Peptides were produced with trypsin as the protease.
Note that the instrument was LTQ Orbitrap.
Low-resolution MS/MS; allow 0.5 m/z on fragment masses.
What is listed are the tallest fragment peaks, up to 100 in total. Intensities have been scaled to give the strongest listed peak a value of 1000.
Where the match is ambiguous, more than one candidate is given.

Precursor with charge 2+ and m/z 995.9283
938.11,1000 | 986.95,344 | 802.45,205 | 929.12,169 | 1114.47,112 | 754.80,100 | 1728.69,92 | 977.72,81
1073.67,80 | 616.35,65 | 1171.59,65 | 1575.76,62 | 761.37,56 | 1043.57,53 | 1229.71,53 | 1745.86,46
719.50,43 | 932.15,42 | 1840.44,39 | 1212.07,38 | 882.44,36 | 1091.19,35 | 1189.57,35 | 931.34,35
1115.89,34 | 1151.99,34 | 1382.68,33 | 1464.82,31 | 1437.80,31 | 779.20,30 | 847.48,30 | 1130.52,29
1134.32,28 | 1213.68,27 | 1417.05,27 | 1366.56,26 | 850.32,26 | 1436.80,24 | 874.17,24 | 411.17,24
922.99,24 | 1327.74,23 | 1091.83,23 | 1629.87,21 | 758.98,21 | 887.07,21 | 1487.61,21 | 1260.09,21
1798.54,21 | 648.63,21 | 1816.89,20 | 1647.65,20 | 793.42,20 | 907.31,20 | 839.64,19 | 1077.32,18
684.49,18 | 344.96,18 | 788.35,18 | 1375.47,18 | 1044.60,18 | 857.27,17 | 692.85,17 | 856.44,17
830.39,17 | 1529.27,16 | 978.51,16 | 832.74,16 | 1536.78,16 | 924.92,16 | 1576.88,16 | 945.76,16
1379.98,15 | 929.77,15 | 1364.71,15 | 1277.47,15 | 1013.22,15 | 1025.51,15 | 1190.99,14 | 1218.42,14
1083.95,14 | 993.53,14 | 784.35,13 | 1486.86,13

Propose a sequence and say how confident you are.
EALAAAHDAGS(ph)DGEEAAVAR
Certainty: 99%

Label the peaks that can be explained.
{"616.35": "y6", "802.45": "y8", "1327.74": "y13", "1464.82": "y14", "850.32": "b9", "1189.57": "b12", "1575.76": "b16", "1745.86": "b18", "1816.89": "b19", "1043.57": "y11-98", "1114.47": "y12-98", "1229.71": "y13-98", "1366.56": "y14-98", "1437.80": "y15-98", "719.50": "y15-98(2+)", "754.80": "y16-98(2+)", "882.44": "y19-98(2+)", "761.37": "b8-18", "1171.59": "b12-18", "1647.65": "b18-98", "1728.69": "b18-17", "986.95": "prec-18(2+)", "1044.60": "y11-98+i", "1576.88": "b16+i"}

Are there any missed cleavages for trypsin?
Missed cleavages: none.

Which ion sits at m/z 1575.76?
The peak at m/z 1575.76 is the ion b16, which here means the first 16 residues (EALAAAHDAGSDGEEA), charge 1+.

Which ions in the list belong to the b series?
b9, b12, b16, b18 and b19.

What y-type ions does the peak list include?
y6, y8, y13 and y14.